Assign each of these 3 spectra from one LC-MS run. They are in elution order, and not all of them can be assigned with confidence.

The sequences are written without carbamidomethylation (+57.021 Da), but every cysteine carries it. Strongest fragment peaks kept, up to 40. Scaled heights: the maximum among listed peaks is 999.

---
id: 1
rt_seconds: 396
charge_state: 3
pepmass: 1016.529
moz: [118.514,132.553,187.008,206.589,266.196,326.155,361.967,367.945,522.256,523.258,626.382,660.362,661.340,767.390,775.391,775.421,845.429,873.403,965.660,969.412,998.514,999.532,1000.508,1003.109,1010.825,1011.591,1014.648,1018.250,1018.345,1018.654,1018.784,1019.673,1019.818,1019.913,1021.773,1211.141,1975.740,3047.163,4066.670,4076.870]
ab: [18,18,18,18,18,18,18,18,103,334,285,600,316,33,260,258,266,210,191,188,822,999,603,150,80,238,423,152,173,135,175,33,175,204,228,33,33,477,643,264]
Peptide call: unidentified

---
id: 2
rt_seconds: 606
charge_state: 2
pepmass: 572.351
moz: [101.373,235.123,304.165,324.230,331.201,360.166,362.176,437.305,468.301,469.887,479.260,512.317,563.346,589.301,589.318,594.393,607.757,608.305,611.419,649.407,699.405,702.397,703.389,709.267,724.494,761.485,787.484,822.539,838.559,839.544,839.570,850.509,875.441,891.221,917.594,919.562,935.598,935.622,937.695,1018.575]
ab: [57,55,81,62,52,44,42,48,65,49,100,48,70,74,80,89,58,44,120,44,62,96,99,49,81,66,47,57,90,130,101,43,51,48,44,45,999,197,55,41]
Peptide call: AHPNLPILIR (0.75)
Fragment assignments: 935.598 is y8+; 611.419 is y5+; 594.393 is y5-NH3+; 724.494 is y6+; 563.346 is prec-H2O++; 468.301 is y8++; 437.305 is int. LPIL

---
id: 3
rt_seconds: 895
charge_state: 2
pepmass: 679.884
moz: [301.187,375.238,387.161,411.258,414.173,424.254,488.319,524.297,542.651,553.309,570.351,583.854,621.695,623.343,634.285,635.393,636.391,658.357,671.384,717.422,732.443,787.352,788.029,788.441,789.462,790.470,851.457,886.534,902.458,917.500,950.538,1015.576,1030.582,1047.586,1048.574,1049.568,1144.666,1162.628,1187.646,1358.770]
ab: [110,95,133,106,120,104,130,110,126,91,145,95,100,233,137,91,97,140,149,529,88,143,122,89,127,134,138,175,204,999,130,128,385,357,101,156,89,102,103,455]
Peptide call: LPTPVTDFILSR (0.95)
Bonds covered: 7 of 11
Organism: Mus musculus
Residues whose order the peaks leave open: P2-T3, T6-D7, L10-R12
Fragment assignments: 1358.770 is prec+; 1047.586 is y9+; 623.343 is y11++; 671.384 is prec-NH3++; 851.457 is y7+; 488.319 is y4+; 950.538 is y8+; 524.297 is y9++; 375.238 is y3+; 635.393 is y5+

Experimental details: Material from Mus musculus was analysed. The study asks how loss of LRRC23, a protein needed to stabilise the sperm axoneme, changes the sperm proteome. Whole sperm from Lrrc23 wild-type and knockout mice were compared by label-free proteomics, one run per genotype. Sperm lysed in 6 M urea, methanol-chloroform precipitation, Rapigest, DTT reduction, iodoacetamide alkylation, in-solution trypsin digestion, C18 tip cleanup; nanoLC C18 18-min gradient on timsTOF Pro, positive mode. Recorded for this sample: material: sperm; genotype: Lrrc23 knockout; extract: urea lysate, trypsin digest. Peptides were generated by digestion with trypsin. Spectrometer: timsTOF Pro.